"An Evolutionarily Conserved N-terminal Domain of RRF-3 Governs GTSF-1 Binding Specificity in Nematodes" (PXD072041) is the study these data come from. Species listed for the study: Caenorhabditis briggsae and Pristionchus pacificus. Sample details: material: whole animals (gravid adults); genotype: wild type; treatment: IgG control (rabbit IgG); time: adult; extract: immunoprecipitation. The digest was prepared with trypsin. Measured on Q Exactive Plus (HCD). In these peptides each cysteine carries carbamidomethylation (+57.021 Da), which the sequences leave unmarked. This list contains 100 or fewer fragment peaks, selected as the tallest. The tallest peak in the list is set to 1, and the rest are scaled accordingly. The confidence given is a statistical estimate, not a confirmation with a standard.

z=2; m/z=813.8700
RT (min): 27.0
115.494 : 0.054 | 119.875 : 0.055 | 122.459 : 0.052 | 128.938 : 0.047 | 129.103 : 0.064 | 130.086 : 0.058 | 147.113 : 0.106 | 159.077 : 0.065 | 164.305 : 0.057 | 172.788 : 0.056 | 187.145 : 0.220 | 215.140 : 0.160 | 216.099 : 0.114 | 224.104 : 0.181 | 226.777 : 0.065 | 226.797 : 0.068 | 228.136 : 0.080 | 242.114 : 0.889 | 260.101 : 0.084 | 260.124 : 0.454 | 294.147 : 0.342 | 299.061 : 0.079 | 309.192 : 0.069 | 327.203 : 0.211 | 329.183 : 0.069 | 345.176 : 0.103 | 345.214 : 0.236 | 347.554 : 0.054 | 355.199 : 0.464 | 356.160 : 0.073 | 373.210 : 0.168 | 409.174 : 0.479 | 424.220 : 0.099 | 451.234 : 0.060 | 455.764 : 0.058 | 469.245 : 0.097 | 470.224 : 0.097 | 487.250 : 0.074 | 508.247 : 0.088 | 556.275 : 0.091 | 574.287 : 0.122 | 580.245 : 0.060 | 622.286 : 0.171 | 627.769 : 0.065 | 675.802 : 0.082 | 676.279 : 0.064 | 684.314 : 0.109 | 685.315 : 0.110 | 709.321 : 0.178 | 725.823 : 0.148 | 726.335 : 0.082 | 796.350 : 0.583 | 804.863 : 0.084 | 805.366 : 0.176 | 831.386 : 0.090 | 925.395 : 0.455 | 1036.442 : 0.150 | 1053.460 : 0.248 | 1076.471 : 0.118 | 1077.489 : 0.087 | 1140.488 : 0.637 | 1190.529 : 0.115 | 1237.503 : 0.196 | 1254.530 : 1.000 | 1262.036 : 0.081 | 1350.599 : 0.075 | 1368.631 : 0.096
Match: ASTINSQESSNVDM(ox)K [almost certain, 99%]
Mods: oxidation on M14
Theoretical neutral mass: 1625.7203 Da
Error: +3.2 ppm
Bonds covered: 13 of 14
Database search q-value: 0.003
From protein: Gta-1 (WBGene00108716, A0A2A6BWS0)
Position in protein: 25-39
Specificity: one end was not made by the enzyme
Residues whose order the peaks leave open: A1-S2
Annotated peaks:
y_1-H2O	129.103
y_1-NH3	130.086
y_1	147.113
b_2	159.077
internal TI-CO	187.145
internal TI	215.140
internal SQ	216.099
internal IN	228.136
b_3-H2O	242.114
b_3	260.124
y_2	294.147
internal TIN	329.183
y_3-CH4SO	345.176
a_4	345.214
b_4-H2O	355.199
b_4	373.210
y_3	409.174
b_5-H2O	469.245
b_5-NH3	470.224
b_5	487.250
y_4	508.247
b_6-H2O	556.275
b_6	574.287
y_5	622.286
y_11(2+)	627.769
y_12-NH3(2+)	675.802
y_12(2+)	684.314
b_7-NH3	685.315
y_6	709.321
y_13-H2O(2+)	725.823
y_7	796.350
p-H2O(2+)	804.863
p-NH3(2+)	805.366
b_8	831.386
y_8	925.395
y_9-NH3	1036.442
y_9	1053.460
y_10	1140.488
y_11-CH4SO	1190.529
y_11-NH3	1237.503
y_11	1254.530
y_12-NH3	1350.599